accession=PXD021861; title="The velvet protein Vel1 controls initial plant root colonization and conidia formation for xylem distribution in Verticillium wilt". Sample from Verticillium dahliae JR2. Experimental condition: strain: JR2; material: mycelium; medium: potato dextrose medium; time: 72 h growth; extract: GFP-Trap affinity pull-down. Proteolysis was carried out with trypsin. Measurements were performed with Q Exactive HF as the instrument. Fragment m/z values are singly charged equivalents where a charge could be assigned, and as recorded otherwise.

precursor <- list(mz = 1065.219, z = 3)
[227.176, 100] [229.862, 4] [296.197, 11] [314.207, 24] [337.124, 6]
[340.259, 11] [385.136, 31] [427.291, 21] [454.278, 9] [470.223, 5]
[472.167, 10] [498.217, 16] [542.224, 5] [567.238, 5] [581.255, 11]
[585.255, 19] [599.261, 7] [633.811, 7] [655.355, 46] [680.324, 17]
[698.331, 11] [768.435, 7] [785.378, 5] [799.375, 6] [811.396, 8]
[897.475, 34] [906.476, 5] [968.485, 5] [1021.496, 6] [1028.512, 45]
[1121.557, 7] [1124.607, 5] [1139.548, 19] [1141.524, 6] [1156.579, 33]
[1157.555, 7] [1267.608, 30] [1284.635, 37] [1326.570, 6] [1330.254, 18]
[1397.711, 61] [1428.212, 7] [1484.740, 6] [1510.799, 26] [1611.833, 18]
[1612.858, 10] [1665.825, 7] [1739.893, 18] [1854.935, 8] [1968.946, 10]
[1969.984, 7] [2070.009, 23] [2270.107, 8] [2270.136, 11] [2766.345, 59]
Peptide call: ILISPDGDITVTNDGATILQQMEISNHVAK
Est. probability: 99%
Bonds covered: 18 of 29; Precursor neutral mass: 3192.635 Da
Labelled peaks:
- 454.278: y4
- 655.355: y6
- 768.435: y7
- 897.475: y8
- 1028.512: y9
- 1156.579: y10
- 1284.635: y11
- 1397.711: y12
- 1510.799: y13
- 1611.833: y14
- 1739.893: y16
- 1854.935: y17
- 1968.946: y18
- 2070.009: y19
- 2270.136: y21
- 227.176: b2
- 340.259: b3
- 427.291: b4
- 1124.607: b11
- 1139.548: y10-NH3
- 1267.608: y11-NH3
- 633.811: y11-H2O^2+
- 906.476: b9-H2O
- 1665.825: b17-H2O
- 296.197: internal LIS-H2O
- 314.207: internal LIS
- 385.136: internal PDGD
- 498.217: internal PDGDI
- 599.261: internal PDGDIT